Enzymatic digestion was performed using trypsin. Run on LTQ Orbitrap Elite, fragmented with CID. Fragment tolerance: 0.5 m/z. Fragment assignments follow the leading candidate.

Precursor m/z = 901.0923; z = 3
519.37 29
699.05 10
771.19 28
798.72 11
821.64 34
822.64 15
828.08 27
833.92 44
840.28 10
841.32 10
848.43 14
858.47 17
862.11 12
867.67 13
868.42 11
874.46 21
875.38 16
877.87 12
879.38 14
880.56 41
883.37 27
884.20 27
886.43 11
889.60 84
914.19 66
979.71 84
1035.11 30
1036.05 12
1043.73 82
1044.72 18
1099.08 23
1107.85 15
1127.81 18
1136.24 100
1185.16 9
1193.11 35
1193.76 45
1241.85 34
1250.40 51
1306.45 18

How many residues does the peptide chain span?
A total of 25 residues.

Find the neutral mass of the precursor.
2700.255 Da. Working: subtract the proton mass 1.00728 from the m/z, then multiply by 3.

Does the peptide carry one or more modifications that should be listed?
No reportable modification.

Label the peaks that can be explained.
y4 519.37, y7 848.43, y12 2+ 699.05, y14 2+ 771.19, y15 2+ 821.64, y17 2+ 914.19, y18 2+ 979.71, y19 2+ 1043.73, y20 2+ 1107.85, y21 2+ 1136.24, y22 2+ 1193.11, y23 2+ 1250.40, y23 3+ 833.92, y24 3+ 867.67

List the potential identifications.
TTNNGQQMGQTGSSQGFESLEPFKK
Confidence: 99%

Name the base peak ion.
The ion observed at m/z 1136.24 is y21 2+. It represents the last 21 residues (GQQMGQTGSSQGFESLEPFKK), charge 2+.

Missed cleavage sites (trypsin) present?
1 altogether: after K24.

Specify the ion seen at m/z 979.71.
m/z 979.71 is assigned as y18 2+, that is, the last 18 residues (MGQTGSSQGFESLEPFKK), charge 2+.

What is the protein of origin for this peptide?
Putative adhesin like-protein P146 (MHJ_0663, Q4A925, Mesomycoplasma hyopneumoniae), residues 1155 to 1179.